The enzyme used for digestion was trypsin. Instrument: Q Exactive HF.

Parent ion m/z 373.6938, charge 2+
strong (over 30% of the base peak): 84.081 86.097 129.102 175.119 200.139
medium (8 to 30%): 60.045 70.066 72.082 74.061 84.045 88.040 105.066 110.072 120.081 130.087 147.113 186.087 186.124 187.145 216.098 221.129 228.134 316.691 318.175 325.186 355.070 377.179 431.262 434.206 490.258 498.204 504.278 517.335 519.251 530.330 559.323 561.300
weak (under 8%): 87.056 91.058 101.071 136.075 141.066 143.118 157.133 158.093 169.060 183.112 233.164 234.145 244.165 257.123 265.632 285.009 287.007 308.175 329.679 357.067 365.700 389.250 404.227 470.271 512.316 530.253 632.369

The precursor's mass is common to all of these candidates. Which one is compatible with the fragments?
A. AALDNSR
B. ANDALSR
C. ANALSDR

ANALSDR, candidate C.

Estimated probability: 95%
Fragment matches: 60.045 -> Imm-S; 86.097 -> Imm-L/I; 87.056 -> Imm-N; 88.040 -> Imm-D; 158.093 -> a2; 169.060 -> b2-NH3; 175.119 -> y1; 186.087 -> b2; 257.123 -> b3; 377.179 -> y3; 490.258 -> y4; 561.300 -> y5